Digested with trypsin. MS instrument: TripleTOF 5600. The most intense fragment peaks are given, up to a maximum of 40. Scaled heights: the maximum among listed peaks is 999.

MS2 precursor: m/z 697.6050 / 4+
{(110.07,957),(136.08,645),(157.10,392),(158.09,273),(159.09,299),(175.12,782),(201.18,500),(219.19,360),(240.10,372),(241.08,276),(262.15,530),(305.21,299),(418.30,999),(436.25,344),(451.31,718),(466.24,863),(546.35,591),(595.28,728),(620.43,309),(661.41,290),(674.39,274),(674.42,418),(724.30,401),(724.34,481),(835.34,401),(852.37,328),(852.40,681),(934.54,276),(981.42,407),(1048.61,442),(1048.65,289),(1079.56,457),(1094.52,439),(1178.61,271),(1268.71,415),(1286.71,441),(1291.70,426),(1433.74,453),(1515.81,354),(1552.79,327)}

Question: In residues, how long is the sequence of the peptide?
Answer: Number of residues: 19.

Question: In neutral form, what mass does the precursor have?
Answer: Applying (m/z − 1.00728) × 4 yields 2786.391 Da.

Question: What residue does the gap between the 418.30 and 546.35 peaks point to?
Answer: The residue matching the gap of 128.05 is glutamine (Q), residue mass 128.06.

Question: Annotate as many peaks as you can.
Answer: 110.07 Imm-H; 136.08 Imm-Y; 158.09 y1-NH3; 175.12 y1; 305.21 cleaved tag; 418.30 b1; 466.24 y3; 546.35 b2; 595.28 y4; 674.42 b3; 724.34 y5; 835.34 y6-NH3; 852.37 y6; 981.42 y7; 1048.61 b6; 1094.52 y8; 1268.71 b8-H2O; 1286.71 b8; 1433.74 b9

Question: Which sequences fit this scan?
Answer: (+304.21)-LQQLFNHTM(+15.99)FILEQEEYQR
Certainty: 0.99

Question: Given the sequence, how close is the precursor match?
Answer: Calculation gives m/z 697.6074, hence an error of -3.4 ppm.